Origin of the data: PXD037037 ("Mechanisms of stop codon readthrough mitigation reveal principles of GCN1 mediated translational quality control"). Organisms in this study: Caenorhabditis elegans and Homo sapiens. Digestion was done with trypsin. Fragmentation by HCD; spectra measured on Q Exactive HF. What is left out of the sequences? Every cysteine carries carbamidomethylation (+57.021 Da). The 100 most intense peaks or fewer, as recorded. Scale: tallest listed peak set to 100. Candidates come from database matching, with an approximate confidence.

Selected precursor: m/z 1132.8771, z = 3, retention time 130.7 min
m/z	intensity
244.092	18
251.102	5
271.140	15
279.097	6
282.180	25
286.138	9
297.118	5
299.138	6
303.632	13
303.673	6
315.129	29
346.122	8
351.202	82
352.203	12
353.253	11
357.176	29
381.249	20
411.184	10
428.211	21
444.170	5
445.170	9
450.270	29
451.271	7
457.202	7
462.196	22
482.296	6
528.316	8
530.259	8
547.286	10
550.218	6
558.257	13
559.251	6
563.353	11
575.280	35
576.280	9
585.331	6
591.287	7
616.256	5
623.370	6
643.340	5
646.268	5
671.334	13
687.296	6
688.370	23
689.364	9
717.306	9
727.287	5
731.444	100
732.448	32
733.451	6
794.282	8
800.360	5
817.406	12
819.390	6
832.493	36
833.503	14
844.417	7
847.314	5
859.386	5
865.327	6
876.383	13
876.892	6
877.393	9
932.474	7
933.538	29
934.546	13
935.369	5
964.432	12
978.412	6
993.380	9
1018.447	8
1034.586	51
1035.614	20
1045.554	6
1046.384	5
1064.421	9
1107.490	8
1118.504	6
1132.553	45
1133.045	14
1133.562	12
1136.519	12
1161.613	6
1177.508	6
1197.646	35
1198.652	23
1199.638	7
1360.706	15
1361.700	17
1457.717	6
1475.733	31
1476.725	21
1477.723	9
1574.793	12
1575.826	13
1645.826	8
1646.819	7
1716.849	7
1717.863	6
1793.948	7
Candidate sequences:
1. INEAFIEM(ox)ATTEDAQAAVDYYTTTPALVFGK | 98%
Modified residues: oxidation on M8
Calculated mass: 3395.6119 Da
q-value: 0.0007
Species: Homo sapiens
Neutral mass: 3395.609 Da
Order taken from the database: I1-E3, A9-T10, T11-A16, P25-A26, F29-K31
Assignments: 244.092: int(NE), 251.102: int(DY-CO), 271.140: int(AQA), 279.097: int(DY), 282.180: y5^2+, 286.138: int(AVD), 297.118: int(NEA-H2O), 315.129: int(NEA), 346.122: int(TED), 351.202: y3, 352.203: y3 isotope, 357.176: b3, 381.249: int(PALV), 411.184: b4-NH3, 428.211: b4, 444.170: int(EDAQ), 450.270: y4, 451.271: y4 isotope, 462.196: int(NEAF), 528.316: int(PALVF), 547.286: a5, 558.257: b5-NH3, 563.353: y5, 575.280: b5, 576.280: b5 isotope, 671.334: b6-NH3, 688.370: b6, 731.444: y7, 732.448: y7 isotope, 733.451: y7 2nd isotope, 817.406: b7, 832.493: y8, 833.503: y8 isotope, 933.538: y9, 934.546: y9 isotope, 964.432: b8, 1018.447: b9-NH3, 1034.586: y10, 1118.504: b10-H2O, 1136.519: b10, 1197.646: y11, 1198.652: y11 isotope, 1360.706: y12, 1361.700: y12 isotope, 1457.717: y13-H2O, 1475.733: y13, 1476.725: y13 isotope, 1477.723: y13 2nd isotope, 1574.793: y14, 1645.826: y15, 1646.819: y15 isotope